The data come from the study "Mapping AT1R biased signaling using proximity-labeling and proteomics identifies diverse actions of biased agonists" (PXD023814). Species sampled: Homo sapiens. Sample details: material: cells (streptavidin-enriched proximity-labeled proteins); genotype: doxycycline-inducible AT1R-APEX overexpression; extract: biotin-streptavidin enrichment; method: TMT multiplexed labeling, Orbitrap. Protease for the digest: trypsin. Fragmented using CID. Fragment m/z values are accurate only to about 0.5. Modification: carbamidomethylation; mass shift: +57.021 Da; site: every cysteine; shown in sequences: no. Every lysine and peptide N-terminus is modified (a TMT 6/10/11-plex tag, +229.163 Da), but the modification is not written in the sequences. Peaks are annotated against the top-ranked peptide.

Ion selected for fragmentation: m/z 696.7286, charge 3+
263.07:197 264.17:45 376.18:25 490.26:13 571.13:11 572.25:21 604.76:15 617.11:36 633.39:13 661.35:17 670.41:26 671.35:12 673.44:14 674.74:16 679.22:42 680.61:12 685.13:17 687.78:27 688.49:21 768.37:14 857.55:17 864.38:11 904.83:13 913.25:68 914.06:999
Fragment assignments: 263.07 is y(2), 670.41 is b(4), 671.35 is b(4)+i
Assignment: LVEVPNDGGPLGIHVVPF (prob. 0.90)
Precursor error: +1.0 ppm | Matched intensity: 14% | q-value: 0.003 | Species: Homo sapiens | Observed mass: 2087.164 Da | Peptide ends: one end was not made by the enzyme | Residues whose order the peaks leave open: L1-V4, P5-V16, P17-F18